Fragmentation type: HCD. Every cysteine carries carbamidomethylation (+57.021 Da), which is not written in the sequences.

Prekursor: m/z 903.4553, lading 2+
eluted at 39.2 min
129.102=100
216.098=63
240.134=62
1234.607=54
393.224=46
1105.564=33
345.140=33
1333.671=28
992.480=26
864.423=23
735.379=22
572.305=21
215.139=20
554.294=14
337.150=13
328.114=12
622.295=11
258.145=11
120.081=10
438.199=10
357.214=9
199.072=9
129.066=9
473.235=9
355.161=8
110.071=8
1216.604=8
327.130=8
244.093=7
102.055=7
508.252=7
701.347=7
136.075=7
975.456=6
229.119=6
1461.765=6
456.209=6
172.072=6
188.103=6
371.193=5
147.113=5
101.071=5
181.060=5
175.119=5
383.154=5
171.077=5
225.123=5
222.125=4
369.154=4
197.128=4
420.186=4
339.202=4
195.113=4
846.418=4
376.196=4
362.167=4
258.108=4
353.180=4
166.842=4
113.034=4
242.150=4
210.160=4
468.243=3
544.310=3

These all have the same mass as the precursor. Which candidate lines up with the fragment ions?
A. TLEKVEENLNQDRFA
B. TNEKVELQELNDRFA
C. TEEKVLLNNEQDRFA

Candidate B. A count of matched b and y ions gives 3 for A, 15 for B and 2 for C.

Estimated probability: 99%
Fragment assignments:
101.071  immonium Q
102.055  immonium E
120.081  immonium F
188.103  a2
199.072  b2-NH3
216.098  b2
229.119  internal VE
240.134  internal EK-H2O
242.150  internal LQ
244.093  internal NE
258.108  internal QE
258.145  internal EK
327.130  b3-H2O
328.114  b3-NH3
339.202  internal EKV-H2O
345.140  b3
353.180  internal ELQ-H2O
357.214  internal EKV
371.193  internal ELQ
376.196  y3-NH3
393.224  y3
456.209  b4-NH3
473.235  b4
508.252  y4
544.310  a5
554.294  b5-H2O
572.305  b5
622.295  y5
701.347  b6
735.379  y6
846.418  y7-H2O
864.423  y7
975.456  y8-NH3
992.480  y8
1105.564  y9
1216.604  y10-H2O
1234.607  y10
1333.671  y11
1461.765  y12